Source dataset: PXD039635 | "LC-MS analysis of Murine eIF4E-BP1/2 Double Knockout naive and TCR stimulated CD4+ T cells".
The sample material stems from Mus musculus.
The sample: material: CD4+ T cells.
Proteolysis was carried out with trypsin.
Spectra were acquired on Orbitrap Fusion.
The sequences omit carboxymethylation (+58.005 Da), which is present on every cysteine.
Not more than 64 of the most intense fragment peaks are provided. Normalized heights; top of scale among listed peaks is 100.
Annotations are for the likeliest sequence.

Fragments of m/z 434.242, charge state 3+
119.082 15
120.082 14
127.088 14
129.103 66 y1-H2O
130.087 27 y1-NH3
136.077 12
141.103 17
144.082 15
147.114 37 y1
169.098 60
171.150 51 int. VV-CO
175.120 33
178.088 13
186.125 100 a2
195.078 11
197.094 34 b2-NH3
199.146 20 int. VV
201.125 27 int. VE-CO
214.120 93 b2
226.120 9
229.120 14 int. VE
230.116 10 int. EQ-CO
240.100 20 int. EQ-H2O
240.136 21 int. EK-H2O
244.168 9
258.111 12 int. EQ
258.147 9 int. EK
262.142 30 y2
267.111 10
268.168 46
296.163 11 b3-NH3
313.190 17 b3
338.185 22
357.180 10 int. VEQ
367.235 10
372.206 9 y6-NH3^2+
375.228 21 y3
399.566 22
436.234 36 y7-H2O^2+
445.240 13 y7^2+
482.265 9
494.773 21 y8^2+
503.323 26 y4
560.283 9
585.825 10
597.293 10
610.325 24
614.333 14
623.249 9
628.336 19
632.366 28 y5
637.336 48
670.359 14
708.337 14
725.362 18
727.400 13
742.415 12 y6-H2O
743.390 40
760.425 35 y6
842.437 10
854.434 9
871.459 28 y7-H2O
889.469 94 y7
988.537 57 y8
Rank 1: VNVVEQEKIDK
Reliability: near certain
Other contenders: none
Modified residues: none; Theoretical neutral mass: 1299.7034 Da; Bond coverage: 9 of 10; Neutral mass: 1299.704 Da; Residues whose order the peaks leave open: V1-N2